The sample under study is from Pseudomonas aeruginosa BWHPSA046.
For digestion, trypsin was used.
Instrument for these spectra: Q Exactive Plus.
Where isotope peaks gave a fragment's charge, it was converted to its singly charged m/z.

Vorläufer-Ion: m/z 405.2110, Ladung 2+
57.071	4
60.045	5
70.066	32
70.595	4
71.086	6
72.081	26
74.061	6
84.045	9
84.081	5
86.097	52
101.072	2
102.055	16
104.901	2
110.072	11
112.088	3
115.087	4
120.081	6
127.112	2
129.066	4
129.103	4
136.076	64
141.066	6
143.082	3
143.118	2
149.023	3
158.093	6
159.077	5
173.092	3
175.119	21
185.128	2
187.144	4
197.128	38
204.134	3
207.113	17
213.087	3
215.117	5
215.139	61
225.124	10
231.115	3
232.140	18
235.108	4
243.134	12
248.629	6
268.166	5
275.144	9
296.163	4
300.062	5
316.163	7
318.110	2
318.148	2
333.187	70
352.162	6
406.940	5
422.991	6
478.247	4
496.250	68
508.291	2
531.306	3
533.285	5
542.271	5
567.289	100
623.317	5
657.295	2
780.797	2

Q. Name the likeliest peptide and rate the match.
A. ELAYTGR
Probability: 0.95
Other possibilities: -

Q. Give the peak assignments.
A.
Imm-T 74.06
Imm-E-H2O 84.05
Imm-L/I 86.10
a_1+ 102.06
Imm-R-NH3 112.09
Imm-Y 136.08
internal TG-H2O 141.07
y_1-NH3+ 158.09
internal TG 159.08
y_1+ 175.12
internal LA 185.13
internal AY-CO 207.11
a_2+ 215.14
b_2-H2O+ 225.12
y_2+ 232.14
internal AY 235.11
b_2+ 243.13
y_4++ 248.63
y_5-H2O++ 275.14
b_3-H2O+ 296.16
y_3-NH3+ 316.16
y_3+ 333.19
y_4+ 496.25
y_5+ 567.29

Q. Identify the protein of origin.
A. Carnitinyl-CoA dehydratase (caiD, A0A072ZHP9), residues 170 to 176 (other genes whose proteins hold it: 3).

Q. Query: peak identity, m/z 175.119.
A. m/z 175.119 is y_1+: the last residue (R), charge 1+.